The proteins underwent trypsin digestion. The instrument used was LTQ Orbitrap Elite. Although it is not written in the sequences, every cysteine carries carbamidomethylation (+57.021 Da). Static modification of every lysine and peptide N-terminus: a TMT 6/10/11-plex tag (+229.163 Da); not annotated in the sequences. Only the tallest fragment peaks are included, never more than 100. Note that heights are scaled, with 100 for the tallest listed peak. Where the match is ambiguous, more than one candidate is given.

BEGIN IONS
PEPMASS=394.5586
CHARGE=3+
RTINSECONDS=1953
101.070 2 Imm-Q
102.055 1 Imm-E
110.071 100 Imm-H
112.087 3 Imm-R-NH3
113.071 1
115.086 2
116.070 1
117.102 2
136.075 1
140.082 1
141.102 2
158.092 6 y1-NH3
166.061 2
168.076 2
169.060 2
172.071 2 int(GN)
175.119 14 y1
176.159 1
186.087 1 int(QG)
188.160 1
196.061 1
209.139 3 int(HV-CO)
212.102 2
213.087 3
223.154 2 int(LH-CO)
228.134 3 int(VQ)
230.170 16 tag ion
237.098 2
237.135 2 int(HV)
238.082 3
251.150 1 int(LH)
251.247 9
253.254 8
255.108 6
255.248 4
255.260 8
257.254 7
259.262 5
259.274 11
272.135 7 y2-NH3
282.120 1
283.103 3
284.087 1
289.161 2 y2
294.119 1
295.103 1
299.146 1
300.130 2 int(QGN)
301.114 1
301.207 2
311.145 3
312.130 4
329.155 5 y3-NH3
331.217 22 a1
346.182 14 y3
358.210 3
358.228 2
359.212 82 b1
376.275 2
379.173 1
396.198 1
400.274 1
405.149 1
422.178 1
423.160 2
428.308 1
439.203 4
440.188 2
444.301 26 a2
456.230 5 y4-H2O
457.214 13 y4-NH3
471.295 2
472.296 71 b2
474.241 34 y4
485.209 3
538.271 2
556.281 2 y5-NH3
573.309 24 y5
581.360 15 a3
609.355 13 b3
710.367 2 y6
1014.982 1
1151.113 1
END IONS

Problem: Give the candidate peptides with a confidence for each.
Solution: ELHVQGNR
Reliability: high

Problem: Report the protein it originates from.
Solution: Disease resistance R13L4/SHOC-2-like LRR domain-containing protein (MGAL_10B073319, A0A8B6FMJ2), residues 183 to 190.